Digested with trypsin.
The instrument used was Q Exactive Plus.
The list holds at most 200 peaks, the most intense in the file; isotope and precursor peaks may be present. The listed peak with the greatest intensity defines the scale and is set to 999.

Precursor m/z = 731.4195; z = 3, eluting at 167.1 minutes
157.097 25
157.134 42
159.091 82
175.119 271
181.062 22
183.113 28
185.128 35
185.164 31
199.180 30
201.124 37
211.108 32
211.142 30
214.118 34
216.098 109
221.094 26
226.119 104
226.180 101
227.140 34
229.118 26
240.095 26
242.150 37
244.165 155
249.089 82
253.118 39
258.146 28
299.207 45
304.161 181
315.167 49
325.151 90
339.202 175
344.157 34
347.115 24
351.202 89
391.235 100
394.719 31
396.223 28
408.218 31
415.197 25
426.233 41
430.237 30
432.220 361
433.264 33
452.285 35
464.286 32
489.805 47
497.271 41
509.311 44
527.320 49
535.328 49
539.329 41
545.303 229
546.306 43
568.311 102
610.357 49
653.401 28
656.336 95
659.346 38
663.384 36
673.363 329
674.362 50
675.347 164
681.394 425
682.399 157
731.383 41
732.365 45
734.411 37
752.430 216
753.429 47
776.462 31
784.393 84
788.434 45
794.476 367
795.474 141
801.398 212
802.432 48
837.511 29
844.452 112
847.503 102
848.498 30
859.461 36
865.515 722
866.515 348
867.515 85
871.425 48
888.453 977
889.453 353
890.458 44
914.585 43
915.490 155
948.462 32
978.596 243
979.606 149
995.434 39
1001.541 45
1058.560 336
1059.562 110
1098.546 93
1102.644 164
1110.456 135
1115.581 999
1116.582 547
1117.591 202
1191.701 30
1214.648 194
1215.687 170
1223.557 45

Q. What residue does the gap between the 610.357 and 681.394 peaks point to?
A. Taking the difference yields 71.037, in agreement with alanine (A), residue mass 71.037.

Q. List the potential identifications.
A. LPQLSAAIALVGGISQQLQER
Match confidence: high
Other possibilities: none close

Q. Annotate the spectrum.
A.
internal VG 157.10
internal AI-CO 157.13
y1 175.12
internal LS-H2O 183.11
internal AI 185.13
internal LS 201.12
b2 211.14
internal VGG 214.12
internal SQ 216.10
internal PQ 226.12
internal QL 242.15
internal GIS 258.15
y2 304.16
internal GGIS 315.17
b3 339.20
internal SQQ 344.16
y3-NH3 415.20
internal PQLS 426.23
y3 432.22
b4 452.29
internal PQLSA 497.27
y4 545.30
y4 13C 546.31
internal PQLSAA 568.31
b6 610.36
a7 653.40
y5-NH3 656.34
b7-H2O 663.38
y5 673.36
y5 13C 674.36
b7 681.39
b7 13C 682.40
b8-H2O 776.46
y6-NH3 784.39
b8 794.48
b8 13C 795.47
b9-H2O 847.50
b9 865.52
b9 13C 866.52
b9 13C2 867.52
y7-NH3 871.43
y7 888.45
y7 13C 889.45
y7 13C2 890.46
b10 978.60
b10 13C 979.61
y8 1001.54
y9 1058.56
y9 13C 1059.56
y10-NH3 1098.55
y10 1115.58
y10 13C 1116.58
y10 13C2 1117.59
b13 1191.70
y11 1214.65